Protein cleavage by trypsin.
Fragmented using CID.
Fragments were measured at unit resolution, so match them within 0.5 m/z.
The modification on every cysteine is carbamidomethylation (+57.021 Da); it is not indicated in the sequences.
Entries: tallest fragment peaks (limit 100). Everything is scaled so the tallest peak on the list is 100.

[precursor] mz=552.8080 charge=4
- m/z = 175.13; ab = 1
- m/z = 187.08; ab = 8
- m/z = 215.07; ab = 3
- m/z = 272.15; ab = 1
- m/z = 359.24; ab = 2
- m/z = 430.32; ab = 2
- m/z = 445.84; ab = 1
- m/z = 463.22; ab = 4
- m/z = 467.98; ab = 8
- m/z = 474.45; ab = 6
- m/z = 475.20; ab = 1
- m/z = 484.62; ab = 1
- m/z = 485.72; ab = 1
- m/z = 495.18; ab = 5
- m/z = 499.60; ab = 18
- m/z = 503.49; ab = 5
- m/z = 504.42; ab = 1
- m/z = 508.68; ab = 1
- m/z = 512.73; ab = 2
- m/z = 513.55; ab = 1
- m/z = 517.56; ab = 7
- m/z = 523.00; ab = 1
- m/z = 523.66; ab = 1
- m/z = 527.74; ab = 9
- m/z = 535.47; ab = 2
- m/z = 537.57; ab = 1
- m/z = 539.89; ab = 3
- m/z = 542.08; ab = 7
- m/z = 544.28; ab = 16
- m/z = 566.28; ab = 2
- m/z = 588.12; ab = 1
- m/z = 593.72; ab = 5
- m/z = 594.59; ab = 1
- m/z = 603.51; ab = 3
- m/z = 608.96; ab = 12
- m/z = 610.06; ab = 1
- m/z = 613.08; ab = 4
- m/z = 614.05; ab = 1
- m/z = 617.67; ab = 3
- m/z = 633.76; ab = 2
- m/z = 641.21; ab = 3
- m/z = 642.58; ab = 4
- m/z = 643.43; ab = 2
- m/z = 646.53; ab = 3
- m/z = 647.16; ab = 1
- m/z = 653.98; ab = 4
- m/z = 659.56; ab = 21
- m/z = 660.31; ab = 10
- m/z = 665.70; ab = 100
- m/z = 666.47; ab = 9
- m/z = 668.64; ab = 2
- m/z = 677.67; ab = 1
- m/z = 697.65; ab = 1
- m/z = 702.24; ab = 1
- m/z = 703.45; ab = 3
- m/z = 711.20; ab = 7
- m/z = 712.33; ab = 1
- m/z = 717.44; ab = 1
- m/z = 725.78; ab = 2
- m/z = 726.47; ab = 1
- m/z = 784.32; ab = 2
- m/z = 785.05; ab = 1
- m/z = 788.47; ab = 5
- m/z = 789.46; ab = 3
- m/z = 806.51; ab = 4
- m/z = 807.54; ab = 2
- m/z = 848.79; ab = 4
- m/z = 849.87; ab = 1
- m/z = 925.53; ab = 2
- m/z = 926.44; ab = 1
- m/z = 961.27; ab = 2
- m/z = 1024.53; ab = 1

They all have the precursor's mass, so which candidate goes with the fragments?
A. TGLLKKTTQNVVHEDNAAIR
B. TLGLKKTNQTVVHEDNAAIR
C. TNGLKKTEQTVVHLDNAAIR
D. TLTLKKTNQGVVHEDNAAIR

Answer B: TLGLKKTNQTVVHEDNAAIR.

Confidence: 0.99
Identified fragments: 359.24 is y3; 430.32 is y4; 544.28 is y5; 659.56 is y6; 788.47 is y7; 613.08 is y11^2+; 848.79 is y15^2+; 608.96 is y16^3+; 665.70 is y18^3+; 215.07 is b2; 711.20 is b13^2+; 187.08 is a2; 789.46 is y7 iso1